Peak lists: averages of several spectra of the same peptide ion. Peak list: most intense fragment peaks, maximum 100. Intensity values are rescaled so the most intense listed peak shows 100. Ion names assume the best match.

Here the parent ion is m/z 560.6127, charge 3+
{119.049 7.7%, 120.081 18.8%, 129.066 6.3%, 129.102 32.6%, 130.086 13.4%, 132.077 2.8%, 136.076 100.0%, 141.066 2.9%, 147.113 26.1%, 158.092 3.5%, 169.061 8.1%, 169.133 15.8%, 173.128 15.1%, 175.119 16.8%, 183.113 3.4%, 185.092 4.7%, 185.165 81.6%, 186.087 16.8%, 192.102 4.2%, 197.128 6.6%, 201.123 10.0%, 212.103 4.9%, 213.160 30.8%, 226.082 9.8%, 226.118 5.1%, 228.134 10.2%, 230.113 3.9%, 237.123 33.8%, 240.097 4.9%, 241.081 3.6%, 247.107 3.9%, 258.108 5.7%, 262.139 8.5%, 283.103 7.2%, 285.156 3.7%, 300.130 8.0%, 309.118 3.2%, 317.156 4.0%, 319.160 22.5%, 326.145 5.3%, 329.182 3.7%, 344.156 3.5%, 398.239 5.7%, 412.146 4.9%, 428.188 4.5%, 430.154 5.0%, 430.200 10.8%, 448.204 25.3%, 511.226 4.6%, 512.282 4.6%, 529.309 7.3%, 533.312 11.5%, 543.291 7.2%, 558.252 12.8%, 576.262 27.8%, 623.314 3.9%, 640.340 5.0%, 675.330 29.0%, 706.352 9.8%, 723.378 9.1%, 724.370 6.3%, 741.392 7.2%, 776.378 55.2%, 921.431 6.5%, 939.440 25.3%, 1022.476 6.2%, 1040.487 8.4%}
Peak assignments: 147.113 (y1 +K), 262.139 (y2 +D), 319.160 (y3 +G), 448.204 (y4 +E), 576.262 (y5 +Q), 675.330 (y6 +V), 776.378 (y7 +T), 939.440 (y8 +Y), 1040.487 (y9 +T), 213.160 (b2 +LV), 398.239 (b4 +GQ), 512.282 (b5 +N), 640.340 (b6 +Q), 741.392 (b7 +T), 129.102 (y1-H2O), 130.086 (y1-NH3), 558.252 (y5-H2O), 921.431 (y8-H2O), 1022.476 (y9-H2O), 623.314 (b6-NH3), 723.378 (b7-H2O), 185.165 (a2), 158.092 (internal GQ-CO), 173.128 (internal TV-CO), 183.113 (internal TV-H2O), 186.087 (internal GQ), 201.123 (internal TV), 212.103 (internal QT-H2O), 228.134 (internal VQ), 230.113 (internal QT), 240.097 (internal QE-H2O), 258.108 (internal QE), 285.156 (internal VGQ), 300.130 (internal GQN), 326.145 (internal NQT-H2O), 329.182 (internal TVQ), 344.156 (internal NQT), 428.188 (internal GQNQ), 430.154 (internal QEGD), 136.076 (imm(Y)), 724.370 (b7-H2O 13C)
Interpretation: LVGQNQTYTVQEGDK (confidence 0.99)
Monoisotopic mass: 1678.8162 Da | Explained intensity: 75% | From protein: Probable L,D-transpeptidase YnhG (ynhG, P76193) | Position in protein: 35-49 | Species: Escherichia coli

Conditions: The sample comes from Escherichia coli. Precursor fragmentation: HCD.